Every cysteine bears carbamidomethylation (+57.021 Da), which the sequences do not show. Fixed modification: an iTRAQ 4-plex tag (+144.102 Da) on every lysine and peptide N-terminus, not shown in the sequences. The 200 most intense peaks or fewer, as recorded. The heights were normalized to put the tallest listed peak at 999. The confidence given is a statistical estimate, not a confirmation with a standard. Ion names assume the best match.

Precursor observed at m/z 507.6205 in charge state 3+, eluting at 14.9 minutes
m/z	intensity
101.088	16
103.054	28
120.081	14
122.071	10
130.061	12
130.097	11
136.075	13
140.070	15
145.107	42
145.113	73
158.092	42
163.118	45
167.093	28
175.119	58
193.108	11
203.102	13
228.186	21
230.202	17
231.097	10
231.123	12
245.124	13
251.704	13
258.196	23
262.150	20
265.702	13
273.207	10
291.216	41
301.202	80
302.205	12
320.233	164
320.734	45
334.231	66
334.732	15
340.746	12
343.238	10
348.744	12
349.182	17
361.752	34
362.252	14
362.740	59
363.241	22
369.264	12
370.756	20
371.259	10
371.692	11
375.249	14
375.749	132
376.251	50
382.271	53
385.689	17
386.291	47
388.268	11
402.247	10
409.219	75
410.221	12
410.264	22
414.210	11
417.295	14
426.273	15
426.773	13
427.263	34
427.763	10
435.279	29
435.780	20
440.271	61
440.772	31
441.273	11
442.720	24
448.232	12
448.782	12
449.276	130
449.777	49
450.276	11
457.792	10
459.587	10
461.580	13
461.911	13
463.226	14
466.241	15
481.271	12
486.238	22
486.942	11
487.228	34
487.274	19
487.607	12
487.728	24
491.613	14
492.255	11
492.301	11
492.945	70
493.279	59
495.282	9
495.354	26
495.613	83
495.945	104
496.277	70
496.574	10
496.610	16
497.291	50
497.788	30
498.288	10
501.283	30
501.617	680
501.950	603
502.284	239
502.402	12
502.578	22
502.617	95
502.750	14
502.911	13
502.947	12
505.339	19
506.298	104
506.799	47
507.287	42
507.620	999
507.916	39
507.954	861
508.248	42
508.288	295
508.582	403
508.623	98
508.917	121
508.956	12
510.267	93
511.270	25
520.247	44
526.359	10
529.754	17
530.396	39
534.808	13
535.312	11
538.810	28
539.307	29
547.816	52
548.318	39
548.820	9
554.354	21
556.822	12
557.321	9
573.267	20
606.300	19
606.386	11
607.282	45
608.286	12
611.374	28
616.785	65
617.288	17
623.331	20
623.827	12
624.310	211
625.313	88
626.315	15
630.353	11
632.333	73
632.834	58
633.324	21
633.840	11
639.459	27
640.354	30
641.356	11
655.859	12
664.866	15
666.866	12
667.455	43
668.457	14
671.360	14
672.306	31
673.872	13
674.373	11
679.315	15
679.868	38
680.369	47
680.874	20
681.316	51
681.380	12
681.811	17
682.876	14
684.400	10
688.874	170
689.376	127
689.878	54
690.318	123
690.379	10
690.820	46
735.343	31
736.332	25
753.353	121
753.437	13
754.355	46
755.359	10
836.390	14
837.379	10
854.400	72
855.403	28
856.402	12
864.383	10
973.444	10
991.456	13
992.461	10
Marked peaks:
175.119  y1 +R
262.150  y2 +S
409.219  y3 +F
510.267  y4 +T
624.310  y5 +N
753.353  y6 +E
854.400  y7 +T
991.456  y8 +H
632.333  y9^2 +K
258.196  b1 +L
530.396  b2 +K
265.702  b2^2
667.455  b3 +H
334.231  b3^2
449.276  b5^2 +TE
556.822  b7^2 +NT
630.353  b8^2 +F
673.872  b9^2 +S
158.092  y1-NH3
245.124  y2-NH3
492.255  y4-H2O
606.300  y5-H2O
607.282  y5-NH3
735.343  y6-H2O
736.332  y6-NH3
836.390  y7-H2O
837.379  y7-NH3
973.444  y8-H2O
487.228  y8-H2O^2
623.331  y9-H2O^2
375.749  b4-H2O^2
440.271  b5-H2O^2
497.291  b6-H2O^2
547.816  b7-H2O^2
664.866  b9-H2O^2
230.202  a1
502.402  a2
639.459  a3
501.617  p-H2O^3
507.620  p^3
203.102  int. TE-CO
231.097  int. TE
382.271  int. KH-CO
410.264  int. KH
640.354  int. KHTE
120.081  immonium F
334.732  b3^2 13C
376.251  b4-H2O^2 13C
410.221  y3 13C
440.772  b5-H2O^2 13C
441.273  b5-H2O^2 13C2
449.777  b5^2 13C
450.276  b5^2 13C2
487.728  y8-H2O^2 13C
497.788  b6-H2O^2 13C
498.288  b6-H2O^2 13C2
501.950  p-H2O^3 13C
502.284  p-H2O^3 13C2
502.617  p-H2O^3 13C3
507.954  p^3 13C
508.288  p^3 13C2
508.623  p^3 13C3
511.270  y4 13C
548.318  b7-H2O^2 13C
548.820  b7-H2O^2 13C2
557.321  b7^2 13C
608.286  y5-NH3 13C
623.827  y9-H2O^2 13C
625.313  y5 13C
626.315  y5 13C2
632.834  y9^2 13C
641.356  int. KHTE 13C
668.457  b3 13C
674.373  b9^2 13C
754.355  y6 13C
755.359  y6 13C2
855.403  y7 13C
856.402  y7 13C2
992.461  y8 13C
Match: LKHTENTFSR
Confidence: 99%
Other contenders: none
Modifications: only the fixed ones
Monoisotopic mass: 1519.8351 Da
Error: +3.0 ppm
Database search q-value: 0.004
Organism: Homo sapiens

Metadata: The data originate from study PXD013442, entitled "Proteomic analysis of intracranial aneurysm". The sample under study is from Homo sapiens. Pooled tissue disrupted in liquid nitrogen, lysed in 0.5% SDS/100 mM TEAB, BCA assay; serum pooled and depleted with MARS-14 column; iTRAQ labelling; LC-MS/MS on LTQ Orbitrap. Sample conditions: material: brain vessel tissue; groups in itraq mix: control and three intracranial aneurysm subgroups (pooled). Digest: trypsin. For these measurements the instrument was LTQ Orbitrap and fragmentation was done by HCD.